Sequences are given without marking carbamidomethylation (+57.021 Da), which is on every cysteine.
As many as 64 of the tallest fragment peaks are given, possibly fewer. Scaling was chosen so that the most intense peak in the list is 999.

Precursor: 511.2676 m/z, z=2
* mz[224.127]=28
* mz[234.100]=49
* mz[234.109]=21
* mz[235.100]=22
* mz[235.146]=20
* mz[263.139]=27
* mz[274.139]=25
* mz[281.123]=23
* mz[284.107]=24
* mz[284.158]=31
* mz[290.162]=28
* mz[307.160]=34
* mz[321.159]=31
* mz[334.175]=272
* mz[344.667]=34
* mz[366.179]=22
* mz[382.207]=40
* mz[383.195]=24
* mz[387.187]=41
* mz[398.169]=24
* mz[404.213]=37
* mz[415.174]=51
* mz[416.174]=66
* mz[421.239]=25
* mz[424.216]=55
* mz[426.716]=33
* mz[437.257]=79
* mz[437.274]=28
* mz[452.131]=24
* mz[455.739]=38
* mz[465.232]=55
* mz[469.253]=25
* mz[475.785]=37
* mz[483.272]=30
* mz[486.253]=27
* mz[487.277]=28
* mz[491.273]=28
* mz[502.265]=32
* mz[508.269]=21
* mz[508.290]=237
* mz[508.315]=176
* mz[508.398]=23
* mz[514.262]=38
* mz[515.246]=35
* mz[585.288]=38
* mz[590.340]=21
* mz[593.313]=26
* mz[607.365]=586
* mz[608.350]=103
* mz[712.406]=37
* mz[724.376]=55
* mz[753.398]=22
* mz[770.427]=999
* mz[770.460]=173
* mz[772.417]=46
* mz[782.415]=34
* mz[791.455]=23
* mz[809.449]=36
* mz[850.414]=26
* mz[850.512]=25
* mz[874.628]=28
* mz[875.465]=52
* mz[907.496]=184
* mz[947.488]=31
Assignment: GGHYVAYVR (prob. 0.99)
Modifications: none
Chemical formula: C47H68N14O12
Calculated mass: 1020.5141 Da
Mass error: +6.4 ppm
Matched intensity: 53%
Backbone bonds with an ion: 6 of 8
Measured neutral mass: 1020.521 Da
Assigned peaks:
  234.10 b3-H2O
  415.17 b4
  424.22 b8++
  437.26 y3
  491.27 y4-NH3
  502.27 parent-H2O++
  508.29 y4
  585.29 b6
  590.34 y5-NH3
  607.37 y5
  753.40 y6-NH3
  770.43 y6
  907.50 y7
  947.49 y8-NH3

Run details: Derived from Arabidopsis thaliana. Sample details: material: seedlings; time: 10 days; extract: anti-GFP immunoprecipitation. Protein cleavage by trypsin. Tandem mass spectra were obtained on timsTOF Pro by means of CID fragmentation.